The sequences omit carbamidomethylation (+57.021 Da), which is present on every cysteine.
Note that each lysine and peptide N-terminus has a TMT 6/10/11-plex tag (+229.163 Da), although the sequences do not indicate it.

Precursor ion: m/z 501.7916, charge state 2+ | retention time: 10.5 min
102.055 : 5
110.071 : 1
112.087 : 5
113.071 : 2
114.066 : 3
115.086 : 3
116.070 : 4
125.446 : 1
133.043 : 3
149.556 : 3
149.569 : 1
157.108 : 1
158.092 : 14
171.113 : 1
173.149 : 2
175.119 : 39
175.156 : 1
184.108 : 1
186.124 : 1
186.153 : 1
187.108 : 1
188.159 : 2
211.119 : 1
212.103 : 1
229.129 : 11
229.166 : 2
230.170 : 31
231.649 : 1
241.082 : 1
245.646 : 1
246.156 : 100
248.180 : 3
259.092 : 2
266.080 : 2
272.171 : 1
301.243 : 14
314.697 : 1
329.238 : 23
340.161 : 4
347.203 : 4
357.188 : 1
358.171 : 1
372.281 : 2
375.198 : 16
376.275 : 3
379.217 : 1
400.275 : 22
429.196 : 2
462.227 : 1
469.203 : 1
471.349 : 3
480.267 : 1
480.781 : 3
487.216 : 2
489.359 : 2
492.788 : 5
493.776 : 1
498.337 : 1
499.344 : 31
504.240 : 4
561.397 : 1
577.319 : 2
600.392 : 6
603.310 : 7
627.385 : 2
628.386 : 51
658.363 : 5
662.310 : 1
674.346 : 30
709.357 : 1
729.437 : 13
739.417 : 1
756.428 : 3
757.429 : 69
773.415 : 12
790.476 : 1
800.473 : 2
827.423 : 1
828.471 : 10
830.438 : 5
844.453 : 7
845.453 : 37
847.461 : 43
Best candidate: VAVEEAR
Chance of being right: 99%
Other possibilities: n/a
Elemental formula: C40[13C]4H76N11[15N]O14
Share of listed intensity explained: 74%
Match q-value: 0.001
Protein: 37S ribosomal protein S25, mitochondrial (CTHT_0001410, G0RZ20)
Position in protein: 166-172
Explained peaks:
102.055	imm. E
112.087	imm. R-NH3
157.108	y1-H2O
158.092	y1-NH3
171.113	int. AV
175.119	y1
229.129	y2-NH3
230.170	tag ion
241.082	int. EE-H2O
246.156	y2
259.092	int. EE
301.243	a1
329.238	b1
357.188	y3-H2O
358.171	y3-NH3
372.281	a2
375.198	y3
400.275	b2
429.196	int. AVEE
471.349	a3
487.216	y4-NH3
492.788	precursor-H2O²⁺
499.344	b3
504.240	y4
600.392	a4
603.310	y5
628.386	b4
674.346	y6
729.437	a5
739.417	b5-H2O
757.429	b5
800.473	a6
828.471	b6
Probably mixed in: LAEDATR, 2+, precursor 502.78. Ions: y3 347.203, y4 462.227, b4 658.363, y6 662.310

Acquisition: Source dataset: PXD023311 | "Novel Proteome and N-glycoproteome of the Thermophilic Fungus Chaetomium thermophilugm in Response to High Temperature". The specimen is from Thermochaetoides thermophila. Digestion: trypsin. MS2 spectra: HCD, acquired on Q Exactive Plus.